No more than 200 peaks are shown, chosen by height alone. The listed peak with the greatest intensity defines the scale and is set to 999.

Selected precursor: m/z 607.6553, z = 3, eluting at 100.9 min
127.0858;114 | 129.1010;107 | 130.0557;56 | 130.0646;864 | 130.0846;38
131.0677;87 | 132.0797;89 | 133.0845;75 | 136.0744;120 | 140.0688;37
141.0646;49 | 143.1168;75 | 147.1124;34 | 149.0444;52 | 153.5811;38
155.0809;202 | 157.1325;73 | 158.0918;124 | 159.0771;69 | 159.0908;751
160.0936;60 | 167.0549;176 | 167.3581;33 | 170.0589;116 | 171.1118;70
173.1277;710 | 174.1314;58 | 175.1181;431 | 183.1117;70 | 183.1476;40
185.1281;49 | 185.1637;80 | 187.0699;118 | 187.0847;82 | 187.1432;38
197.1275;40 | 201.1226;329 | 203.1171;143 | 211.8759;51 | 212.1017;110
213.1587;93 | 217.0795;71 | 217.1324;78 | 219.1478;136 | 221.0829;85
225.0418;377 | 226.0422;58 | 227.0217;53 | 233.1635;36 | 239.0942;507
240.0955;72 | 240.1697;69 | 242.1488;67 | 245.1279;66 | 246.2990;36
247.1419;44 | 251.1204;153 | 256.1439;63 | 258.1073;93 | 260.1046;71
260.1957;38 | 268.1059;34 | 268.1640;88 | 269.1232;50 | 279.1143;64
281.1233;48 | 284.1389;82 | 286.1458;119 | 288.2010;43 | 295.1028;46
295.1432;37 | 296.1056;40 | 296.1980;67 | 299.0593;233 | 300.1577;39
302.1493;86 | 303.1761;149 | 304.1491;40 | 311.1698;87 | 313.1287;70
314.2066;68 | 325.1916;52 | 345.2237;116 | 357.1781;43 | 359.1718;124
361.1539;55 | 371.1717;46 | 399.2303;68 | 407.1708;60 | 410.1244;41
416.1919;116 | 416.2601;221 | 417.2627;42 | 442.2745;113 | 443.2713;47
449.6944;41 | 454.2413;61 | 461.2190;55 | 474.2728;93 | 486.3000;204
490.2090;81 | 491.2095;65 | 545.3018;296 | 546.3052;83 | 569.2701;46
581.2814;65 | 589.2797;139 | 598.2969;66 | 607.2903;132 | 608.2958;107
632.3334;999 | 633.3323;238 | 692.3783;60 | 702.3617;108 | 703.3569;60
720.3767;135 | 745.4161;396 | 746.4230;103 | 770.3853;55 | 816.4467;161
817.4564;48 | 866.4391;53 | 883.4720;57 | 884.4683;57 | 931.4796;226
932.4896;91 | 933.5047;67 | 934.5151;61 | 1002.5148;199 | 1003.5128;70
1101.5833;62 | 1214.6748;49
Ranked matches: {"FMQTVLVADALSELQR": "confident"}
Calculated mass: 1819.9502 Da; Matched intensity: 34%; Cleavages seen: 13 of 15; Species: Nitrospira moscoviensis; Measured neutral mass: 1819.944 Da; Stretches of unproven order: F1-M2, T4-V5
Assigned peaks:
y_1-NH3 158.0918
y_1 175.1181
a_2 251.1204
internal ADA 258.1073
b_2 279.1143
y_2-NH3 286.1458
internal TVL-H2O 296.1980
y_2 303.1761
internal TVL 314.2066
internal VADA 357.1781
internal MQT 361.1539
y_3-NH3 399.2303
b_3 407.1708
y_3 416.2601
y_3+i 417.2627
b_4-H2O 490.2090
y_4 545.3018
y_4+i 546.3052
b_5-H2O 589.2797
y_5 632.3334
y_5+i 633.3323
a_6 692.3783
b_6-H2O 702.3617
b_6 720.3767
y_6 745.4161
y_6+i 746.4230
y_7 816.4467
y_7+i 817.4564
y_8 931.4796
y_8+i 932.4896
y_9 1002.5148
y_9+i 1003.5128
y_10 1101.5833
y_11 1214.6748

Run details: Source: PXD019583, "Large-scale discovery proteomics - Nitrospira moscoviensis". Biological source: Nitrospira moscoviensis. The digest was prepared with trypsin. The mass spectrometer was Q Exactive.